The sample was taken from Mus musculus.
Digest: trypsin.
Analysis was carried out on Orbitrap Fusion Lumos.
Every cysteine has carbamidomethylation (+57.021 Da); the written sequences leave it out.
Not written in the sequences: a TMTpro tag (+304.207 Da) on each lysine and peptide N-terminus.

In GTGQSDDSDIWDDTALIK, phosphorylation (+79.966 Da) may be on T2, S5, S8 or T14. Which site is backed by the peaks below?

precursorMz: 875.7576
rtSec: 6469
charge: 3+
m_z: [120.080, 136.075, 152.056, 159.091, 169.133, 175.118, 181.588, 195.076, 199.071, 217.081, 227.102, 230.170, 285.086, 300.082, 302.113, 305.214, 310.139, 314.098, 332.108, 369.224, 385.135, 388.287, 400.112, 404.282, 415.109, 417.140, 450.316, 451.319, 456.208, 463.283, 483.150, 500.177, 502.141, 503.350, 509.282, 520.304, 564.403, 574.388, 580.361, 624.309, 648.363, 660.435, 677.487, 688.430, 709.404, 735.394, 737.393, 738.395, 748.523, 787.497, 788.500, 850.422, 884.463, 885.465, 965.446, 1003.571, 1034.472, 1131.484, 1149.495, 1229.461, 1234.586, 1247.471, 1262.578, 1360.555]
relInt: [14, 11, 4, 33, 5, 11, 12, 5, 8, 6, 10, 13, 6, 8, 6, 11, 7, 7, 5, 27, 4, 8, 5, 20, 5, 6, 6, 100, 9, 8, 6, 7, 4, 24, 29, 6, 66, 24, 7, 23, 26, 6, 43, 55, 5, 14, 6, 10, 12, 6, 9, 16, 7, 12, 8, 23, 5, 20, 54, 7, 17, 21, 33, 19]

The modification sits at S8, so the peptide is GTGQSDDS(ph)DIWDDTALIK. The modification must be on S8, not on S5, to fit b5 at 735.394, b6 at 850.422 and b7 at 965.446. The signal assigned to b4 at 648.363, b5 at 735.394 and b6 at 850.422 is compatible with S8 and not with T2. When tested against b9 at 1247.471 and b10 at 1360.555, the placement at S8 holds and the placement at T14 does not.

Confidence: 99%
Fragment matches:
451.32  y1
564.40  y2
677.49  y3
748.52  y4
463.28  b2
520.30  b3
648.36  b4
735.39  b5
850.42  b6
965.45  b7
1247.47  b9
1360.56  b10
1034.47  b8-98
1149.50  b9-98
1229.46  b9-18
1262.58  b10-98
199.07  internal-DT-18
217.08  internal-DT
302.11  internal-WD
314.10  internal-DDT-18
332.11  internal-DDT
417.14  internal-WDD
159.09  imm. W
305.21  intact tag